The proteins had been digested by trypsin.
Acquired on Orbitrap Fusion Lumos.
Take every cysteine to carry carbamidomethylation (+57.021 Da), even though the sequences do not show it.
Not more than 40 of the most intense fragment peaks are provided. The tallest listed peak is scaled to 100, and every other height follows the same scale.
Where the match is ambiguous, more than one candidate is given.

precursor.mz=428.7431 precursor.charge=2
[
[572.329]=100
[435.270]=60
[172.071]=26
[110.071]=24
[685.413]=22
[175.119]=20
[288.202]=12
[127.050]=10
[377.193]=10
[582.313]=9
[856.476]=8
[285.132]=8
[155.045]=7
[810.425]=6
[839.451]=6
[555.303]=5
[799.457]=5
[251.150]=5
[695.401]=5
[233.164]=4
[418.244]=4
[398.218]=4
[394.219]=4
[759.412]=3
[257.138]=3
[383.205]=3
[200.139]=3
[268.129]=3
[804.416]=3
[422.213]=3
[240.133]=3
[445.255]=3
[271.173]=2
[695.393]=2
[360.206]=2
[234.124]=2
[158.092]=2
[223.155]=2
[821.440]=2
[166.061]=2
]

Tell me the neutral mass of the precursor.
Using (m/z − 1.00728) × 2, the mass is 855.472 Da.

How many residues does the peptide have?
The peptide has 7 residues.

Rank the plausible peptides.
GNLHFIR
Conf.: 0.99

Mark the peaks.
imm. H: 110.071
b2-NH3: 155.045
y1-NH3: 158.092
b2: 172.071
y1: 175.119
internal LH-CO: 223.155
internal LH: 251.150
internal HF-CO: 257.138
b3-NH3: 268.129
y2-NH3: 271.173
internal HF: 285.132
y2: 288.202
a4: 394.219
internal LHF: 398.218
y3-NH3: 418.244
b4: 422.213
y3: 435.270
y4-NH3: 555.303
y4: 572.329
y5: 685.413
y6: 799.457
precursor: 856.476

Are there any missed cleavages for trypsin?
Zero missed sites.

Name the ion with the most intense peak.
That peak, m/z 572.329, is y4: the last 4 residues (HFIR), charge 1+.

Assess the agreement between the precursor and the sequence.
Computed m/z 428.7430, giving +0.1 ppm error.